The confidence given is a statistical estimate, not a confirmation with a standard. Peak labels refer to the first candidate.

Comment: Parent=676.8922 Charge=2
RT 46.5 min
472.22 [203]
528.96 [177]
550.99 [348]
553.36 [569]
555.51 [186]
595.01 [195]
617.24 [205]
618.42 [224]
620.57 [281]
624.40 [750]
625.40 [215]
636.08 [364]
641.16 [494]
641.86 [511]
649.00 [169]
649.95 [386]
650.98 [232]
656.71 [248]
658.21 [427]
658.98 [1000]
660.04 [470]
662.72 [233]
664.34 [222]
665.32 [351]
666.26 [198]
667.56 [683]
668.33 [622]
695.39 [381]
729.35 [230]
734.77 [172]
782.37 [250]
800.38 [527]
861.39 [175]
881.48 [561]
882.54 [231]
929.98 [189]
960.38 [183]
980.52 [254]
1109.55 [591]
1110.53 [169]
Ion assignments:
y(5) 553.36
y(6) 624.40
y(7) 695.39
y(9) 881.48
y(10) 980.52
b(5) 472.22
b(7) 658.21
b(8) 729.35
b(9) 800.38
b(12) 1109.55
b(9)-H2O 782.37
p-H2O++ 667.56
y(6) isotope 625.40
y(9) isotope 882.54
b(12) isotope 1110.53
Putative peptide: TATVVGEAAPVLPK
Confidence in the match: 99%
Modifications: none; Molecular formula: C61H105N15O19; Monoisotopic mass: 1351.7711 Da; Matched intensity: 44%; Measured neutral mass: 1351.770 Da; Order taken from the database: T1-V4, G6-E7, P10-L12, P13-K14

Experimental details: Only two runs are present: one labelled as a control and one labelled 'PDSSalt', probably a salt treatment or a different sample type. The protein sample was treated with trypsin for digestion. Frag. method: CID. Fragments were measured at unit resolution, so match them within 0.5 m/z.